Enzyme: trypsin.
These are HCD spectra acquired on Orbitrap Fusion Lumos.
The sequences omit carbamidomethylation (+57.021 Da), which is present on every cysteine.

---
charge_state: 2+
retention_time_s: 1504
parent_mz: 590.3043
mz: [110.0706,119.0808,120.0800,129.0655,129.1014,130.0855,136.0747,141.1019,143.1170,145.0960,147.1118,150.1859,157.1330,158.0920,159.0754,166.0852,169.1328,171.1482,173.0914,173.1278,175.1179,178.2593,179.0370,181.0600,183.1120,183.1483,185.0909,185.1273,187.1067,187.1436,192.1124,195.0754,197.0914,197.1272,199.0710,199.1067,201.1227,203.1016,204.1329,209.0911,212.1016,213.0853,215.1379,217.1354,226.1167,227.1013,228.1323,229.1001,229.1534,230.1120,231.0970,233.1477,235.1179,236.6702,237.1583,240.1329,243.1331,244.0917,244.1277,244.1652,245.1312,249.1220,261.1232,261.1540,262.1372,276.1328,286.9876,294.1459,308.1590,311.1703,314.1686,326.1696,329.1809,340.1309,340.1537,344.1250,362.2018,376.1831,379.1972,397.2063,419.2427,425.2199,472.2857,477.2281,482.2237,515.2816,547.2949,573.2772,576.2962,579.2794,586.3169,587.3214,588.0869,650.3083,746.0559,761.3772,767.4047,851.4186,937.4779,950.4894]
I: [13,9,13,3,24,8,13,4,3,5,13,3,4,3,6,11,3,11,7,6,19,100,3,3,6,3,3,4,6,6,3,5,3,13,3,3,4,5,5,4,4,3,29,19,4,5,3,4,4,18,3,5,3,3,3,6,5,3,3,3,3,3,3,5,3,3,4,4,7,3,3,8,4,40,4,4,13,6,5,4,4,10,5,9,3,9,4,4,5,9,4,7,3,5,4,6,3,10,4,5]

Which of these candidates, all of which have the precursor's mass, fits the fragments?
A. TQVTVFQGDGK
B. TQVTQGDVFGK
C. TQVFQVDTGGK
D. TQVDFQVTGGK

(C)
b and y ions matched: 7 for A, 6 for B, 10 for C and 8 for D.

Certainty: 99%
Fragment matches: y1+ = 147.1118; y2+ = 204.1329; y3+ = 261.1540; y4+ = 362.2018; y5+ = 477.2281; y6+ = 576.2962; y8+ = 851.4186; y9+ = 950.4894; b2+ = 230.1120; b3+ = 329.1809; y1-H2O+ = 129.1014; y1-NH3+ = 130.0855; y2-NH3+ = 187.1067; y3-NH3+ = 244.1277; b2-H2O+ = 212.1016; b2-NH3+ = 213.0853; b3-H2O+ = 311.1703; imm. F = 120.0800